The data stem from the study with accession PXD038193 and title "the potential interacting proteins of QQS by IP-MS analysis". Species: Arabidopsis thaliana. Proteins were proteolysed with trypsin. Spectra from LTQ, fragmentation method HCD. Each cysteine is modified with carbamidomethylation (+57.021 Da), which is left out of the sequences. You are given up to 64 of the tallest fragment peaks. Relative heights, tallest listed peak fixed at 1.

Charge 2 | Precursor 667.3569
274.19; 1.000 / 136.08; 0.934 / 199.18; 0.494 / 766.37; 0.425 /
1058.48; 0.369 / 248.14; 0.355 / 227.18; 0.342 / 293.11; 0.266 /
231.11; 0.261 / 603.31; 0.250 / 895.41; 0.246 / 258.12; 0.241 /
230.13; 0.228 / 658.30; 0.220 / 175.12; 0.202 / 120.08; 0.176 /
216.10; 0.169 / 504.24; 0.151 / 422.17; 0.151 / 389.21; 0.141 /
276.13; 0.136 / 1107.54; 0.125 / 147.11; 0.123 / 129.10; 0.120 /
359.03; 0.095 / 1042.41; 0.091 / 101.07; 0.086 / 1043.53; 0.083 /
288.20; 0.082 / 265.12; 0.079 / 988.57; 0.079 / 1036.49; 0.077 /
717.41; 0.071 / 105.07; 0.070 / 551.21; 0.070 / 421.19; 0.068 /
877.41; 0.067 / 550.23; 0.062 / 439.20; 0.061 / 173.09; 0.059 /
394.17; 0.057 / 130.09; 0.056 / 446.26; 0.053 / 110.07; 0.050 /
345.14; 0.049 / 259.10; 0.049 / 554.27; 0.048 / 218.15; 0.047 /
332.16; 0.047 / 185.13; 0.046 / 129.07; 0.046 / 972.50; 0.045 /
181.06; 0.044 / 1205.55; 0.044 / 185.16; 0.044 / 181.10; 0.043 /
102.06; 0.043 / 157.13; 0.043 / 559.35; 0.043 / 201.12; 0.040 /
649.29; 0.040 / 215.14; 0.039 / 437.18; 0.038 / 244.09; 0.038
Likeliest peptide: ILAGDM[Oxidation]SALDLAK (almost certain)
Modifications: oxidation on M6
Formula: C57H100N14O20S
Monoisotopic mass: 1332.6959 Da
Intensity explained: 19%
Measured neutral mass: 1332.699 Da
Order taken from the database: G4-M6, S7-A8, D10-L11
Ions assigned: [(199.18, "a2+"), (227.18, "b2+"), (1107.54, "y11+"), (147.11, "y1+"), (129.10, "y1-H2O+"), (1043.53, "y11-CH4SO+"), (1036.49, "y10+"), (717.41, "y7+"), (130.09, "y1-NH3+"), (446.26, "y4+"), (554.27, "y11++"), (218.15, "y2+"), (972.50, "y10-CH4SO+"), (559.35, "y5+"), (201.12, "y2-NH3+")]
Apparently also in the isolation window: QFYEYVDDVR, charge 2, m/z 667.31; its peaks: y1+ 175.12, y2+ 274.19, b2+ 276.13, y3+ 389.21, b3+ 439.20, y4+ 504.24, y5+ 603.31, y6+ 766.37, y7+ 895.41, y8+ 1058.48, y9+ 1205.55